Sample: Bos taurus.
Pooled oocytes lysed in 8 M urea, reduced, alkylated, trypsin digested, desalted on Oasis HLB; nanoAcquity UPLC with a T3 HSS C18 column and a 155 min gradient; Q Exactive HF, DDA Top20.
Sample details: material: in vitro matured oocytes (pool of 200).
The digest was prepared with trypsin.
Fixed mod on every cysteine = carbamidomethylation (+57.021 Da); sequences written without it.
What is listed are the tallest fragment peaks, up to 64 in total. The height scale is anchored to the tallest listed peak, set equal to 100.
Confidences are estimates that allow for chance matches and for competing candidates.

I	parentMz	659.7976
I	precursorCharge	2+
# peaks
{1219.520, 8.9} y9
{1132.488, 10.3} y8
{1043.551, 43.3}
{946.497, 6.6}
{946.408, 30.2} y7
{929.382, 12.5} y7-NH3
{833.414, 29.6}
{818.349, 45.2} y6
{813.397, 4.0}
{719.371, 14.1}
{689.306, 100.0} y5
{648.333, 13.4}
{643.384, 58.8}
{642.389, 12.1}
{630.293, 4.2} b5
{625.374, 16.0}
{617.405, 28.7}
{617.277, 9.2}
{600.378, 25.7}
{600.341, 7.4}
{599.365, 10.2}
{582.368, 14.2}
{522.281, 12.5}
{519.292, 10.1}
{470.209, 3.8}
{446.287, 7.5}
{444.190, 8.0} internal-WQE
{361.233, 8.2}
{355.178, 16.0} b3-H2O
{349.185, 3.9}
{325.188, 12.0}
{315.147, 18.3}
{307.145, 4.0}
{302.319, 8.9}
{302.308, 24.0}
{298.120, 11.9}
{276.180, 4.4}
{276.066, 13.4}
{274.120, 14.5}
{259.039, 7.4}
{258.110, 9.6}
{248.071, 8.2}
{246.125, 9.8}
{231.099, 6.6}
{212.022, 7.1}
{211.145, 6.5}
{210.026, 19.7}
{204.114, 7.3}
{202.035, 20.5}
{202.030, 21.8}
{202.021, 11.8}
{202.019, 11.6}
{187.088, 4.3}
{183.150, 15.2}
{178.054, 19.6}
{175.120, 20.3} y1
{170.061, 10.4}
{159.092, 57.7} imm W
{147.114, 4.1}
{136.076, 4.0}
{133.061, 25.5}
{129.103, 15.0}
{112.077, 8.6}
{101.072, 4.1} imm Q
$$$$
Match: VSWQEPQCER - 0.99
Formula: C55H83N17O19S
Calculated monoisotopic mass: 1317.5772 Da
Precursor mass error: +2.6 ppm
Bonds covered: 6 of 9
Protein match: Integrin beta (ITGB4, E1B864)
Protein's organism: Bos taurus
Measured neutral mass: 1317.581 Da
Order not fixed by the main ion series: P6-E9